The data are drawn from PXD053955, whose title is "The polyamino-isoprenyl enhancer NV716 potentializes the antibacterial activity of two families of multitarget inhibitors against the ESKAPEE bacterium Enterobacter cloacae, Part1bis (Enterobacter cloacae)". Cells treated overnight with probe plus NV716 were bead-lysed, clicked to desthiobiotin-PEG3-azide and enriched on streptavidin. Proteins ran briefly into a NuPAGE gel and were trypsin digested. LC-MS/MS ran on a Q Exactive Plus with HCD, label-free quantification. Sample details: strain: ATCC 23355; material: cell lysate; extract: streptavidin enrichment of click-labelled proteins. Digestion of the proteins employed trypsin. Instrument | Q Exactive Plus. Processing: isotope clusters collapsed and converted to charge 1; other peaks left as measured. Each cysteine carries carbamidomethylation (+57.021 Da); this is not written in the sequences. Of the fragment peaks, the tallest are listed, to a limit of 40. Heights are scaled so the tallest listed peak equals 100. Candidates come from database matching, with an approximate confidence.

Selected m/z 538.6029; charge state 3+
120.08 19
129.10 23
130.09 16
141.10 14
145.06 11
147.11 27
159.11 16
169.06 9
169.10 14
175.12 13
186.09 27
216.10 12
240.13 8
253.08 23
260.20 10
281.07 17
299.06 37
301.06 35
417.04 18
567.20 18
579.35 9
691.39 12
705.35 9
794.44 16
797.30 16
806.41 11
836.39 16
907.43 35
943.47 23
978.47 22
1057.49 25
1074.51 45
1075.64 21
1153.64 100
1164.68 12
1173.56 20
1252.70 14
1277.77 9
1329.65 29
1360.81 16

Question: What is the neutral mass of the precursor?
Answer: The value is 1612.787 Da, the product of (m/z − 1.00728) and 3.

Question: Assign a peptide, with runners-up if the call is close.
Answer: ANVGVTEHN[Deamidated]GITCLK (firm)

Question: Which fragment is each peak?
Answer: 129.10 [y1-H2O] | 130.09 [y1-NH3] | 147.11 [y1] | 169.06 [b2-NH3] | 186.09 [b2] | 260.20 [y2] | 691.39 [y6] | 806.41 [y7] | 943.47 [y8] | 1173.56 [y10] | 1329.65 [y12]

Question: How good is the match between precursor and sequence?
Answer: m/z (calc) = 538.6032; error = -0.6 ppm.

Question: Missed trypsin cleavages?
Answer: None were missed.

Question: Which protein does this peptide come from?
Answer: 2,4-diaminobutyrate decarboxylase (TUM16652_15230, A0ABD0BSF4), residues 444 to 458 (not unique: other genes encoding it, 1).